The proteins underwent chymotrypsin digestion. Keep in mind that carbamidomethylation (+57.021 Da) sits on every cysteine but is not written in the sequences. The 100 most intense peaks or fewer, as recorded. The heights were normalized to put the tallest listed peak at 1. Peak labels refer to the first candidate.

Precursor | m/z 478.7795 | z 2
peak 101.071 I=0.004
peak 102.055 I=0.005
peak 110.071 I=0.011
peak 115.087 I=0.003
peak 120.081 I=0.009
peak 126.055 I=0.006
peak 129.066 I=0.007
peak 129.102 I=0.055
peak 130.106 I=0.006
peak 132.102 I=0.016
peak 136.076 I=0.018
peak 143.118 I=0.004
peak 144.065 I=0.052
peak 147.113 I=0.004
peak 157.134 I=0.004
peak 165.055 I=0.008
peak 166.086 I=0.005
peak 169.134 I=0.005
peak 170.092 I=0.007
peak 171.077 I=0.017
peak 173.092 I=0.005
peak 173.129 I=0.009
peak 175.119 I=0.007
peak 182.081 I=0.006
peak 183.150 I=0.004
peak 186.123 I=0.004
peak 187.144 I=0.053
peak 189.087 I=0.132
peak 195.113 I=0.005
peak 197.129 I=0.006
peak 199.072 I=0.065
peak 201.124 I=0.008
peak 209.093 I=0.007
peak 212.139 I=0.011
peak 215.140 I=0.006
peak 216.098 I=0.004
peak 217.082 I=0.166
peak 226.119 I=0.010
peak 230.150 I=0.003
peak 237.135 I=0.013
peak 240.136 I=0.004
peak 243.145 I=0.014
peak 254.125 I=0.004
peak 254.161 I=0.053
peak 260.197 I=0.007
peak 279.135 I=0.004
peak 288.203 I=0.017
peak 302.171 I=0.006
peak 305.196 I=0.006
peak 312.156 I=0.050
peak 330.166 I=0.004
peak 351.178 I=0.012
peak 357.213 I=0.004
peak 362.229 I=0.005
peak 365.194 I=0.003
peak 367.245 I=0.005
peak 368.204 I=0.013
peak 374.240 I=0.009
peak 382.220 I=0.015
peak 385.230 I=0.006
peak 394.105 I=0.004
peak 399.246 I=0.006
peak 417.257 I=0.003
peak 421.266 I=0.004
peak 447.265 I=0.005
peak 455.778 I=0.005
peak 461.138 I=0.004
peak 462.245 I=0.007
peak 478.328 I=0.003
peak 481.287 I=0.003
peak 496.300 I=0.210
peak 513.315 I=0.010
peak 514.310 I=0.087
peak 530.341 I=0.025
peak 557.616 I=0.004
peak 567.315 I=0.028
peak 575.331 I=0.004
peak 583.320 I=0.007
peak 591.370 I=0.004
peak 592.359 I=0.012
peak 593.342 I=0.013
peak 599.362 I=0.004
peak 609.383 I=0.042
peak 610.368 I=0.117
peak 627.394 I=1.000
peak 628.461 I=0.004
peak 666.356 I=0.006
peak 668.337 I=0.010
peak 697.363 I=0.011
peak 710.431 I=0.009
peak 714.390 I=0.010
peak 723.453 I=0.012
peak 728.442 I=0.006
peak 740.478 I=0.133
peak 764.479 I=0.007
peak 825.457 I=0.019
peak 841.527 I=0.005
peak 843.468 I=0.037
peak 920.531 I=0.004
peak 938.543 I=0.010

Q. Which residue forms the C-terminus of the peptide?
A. The residue is leucine or isoleucine (L/I).

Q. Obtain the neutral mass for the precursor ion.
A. 955.544 Da, which is the difference m/z − 1.00728 multiplied by 2.

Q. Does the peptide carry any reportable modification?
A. None.

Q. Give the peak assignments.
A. y1+ +L = 132.10; y2+ +K = 260.20; y3+ +N = 374.24; y4+ +R = 530.34; y5+ +P = 627.39; y6+ +I = 740.48; y7+ +T = 841.53; y7++ = 421.27; b2+ +DT = 217.08; b3+ +I = 330.17; b5+ +PR = 583.32; b6+ +N = 697.36; b7+ +K = 825.46; y3-NH3+ = 357.21; y4-NH3+ = 513.32; y5-NH3+ = 610.37; y6-NH3+ = 723.45; y6-NH3++ = 362.23; b2-H2O+ = 199.07; b3-H2O+ = 312.16; a2+ = 189.09; a3+ = 302.17; internal TI-CO = 187.14; internal TI-H2O = 197.13; internal TI = 215.14; internal NK = 243.15; internal PR = 254.16; internal IPR = 367.25; internal PRN = 368.20; internal RNK = 399.25; internal IPRN = 481.29; internal PRNK = 496.30

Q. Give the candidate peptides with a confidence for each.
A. DTIPRNKL
Assignment confidence: 99%

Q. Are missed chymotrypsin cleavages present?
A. No site was missed.

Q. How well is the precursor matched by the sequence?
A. The m/z should be 478.7798 in theory, so the error is -0.7 ppm.

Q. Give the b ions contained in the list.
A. b2, b3, b5, b6 and b7.